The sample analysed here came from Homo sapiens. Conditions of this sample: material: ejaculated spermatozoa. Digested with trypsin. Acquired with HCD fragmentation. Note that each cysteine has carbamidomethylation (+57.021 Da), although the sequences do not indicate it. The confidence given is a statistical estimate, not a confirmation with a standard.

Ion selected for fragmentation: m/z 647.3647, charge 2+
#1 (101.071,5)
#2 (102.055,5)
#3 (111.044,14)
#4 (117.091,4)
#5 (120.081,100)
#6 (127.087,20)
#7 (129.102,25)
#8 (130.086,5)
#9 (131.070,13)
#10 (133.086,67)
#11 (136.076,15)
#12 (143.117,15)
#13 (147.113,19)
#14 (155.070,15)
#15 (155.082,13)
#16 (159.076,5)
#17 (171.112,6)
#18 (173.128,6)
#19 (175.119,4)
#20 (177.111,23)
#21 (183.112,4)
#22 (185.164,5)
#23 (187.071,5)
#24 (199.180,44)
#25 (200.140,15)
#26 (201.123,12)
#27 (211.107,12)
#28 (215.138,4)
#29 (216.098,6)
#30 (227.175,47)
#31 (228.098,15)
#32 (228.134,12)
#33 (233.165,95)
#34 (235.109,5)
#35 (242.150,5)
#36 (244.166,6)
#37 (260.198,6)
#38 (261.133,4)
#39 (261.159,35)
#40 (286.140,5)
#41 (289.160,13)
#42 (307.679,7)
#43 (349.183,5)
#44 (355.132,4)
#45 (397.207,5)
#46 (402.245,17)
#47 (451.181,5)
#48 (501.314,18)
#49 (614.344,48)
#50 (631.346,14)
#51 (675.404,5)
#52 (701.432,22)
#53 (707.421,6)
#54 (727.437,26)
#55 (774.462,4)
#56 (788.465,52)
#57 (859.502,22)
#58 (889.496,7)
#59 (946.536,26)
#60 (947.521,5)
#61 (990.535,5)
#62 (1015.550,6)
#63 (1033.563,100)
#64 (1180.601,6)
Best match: LFSSASSLVLNR
Match confidence: 99%
PTMs: none
Elemental formula: C57H96N16O18
Calculated mass: 1292.7089 Da
Error: +4.6 ppm
Protein: Fibrous sheath-interacting protein 2 (FSIP2, Q5CZC0)
Protein's organism: Homo sapiens
Observed mass: 1292.715 Da
Residues the ladder does not order: L1-F2, S7-L8
Peak annotations: immonium F (120.081), internal SA (159.076), internal SL-CO (173.128), y1 (175.119), internal SL-H2O (183.112), internal LN-CO (200.140), internal SL (201.123), internal LN (228.134), a2 (233.165), internal FS (235.109), b2 (261.159), y2 (289.160), y3 (402.245), y4 (501.314), y6 (701.432), y7 (788.465), y8 (859.502), y9 (946.536), y10-H2O (1015.550), y10 (1033.563)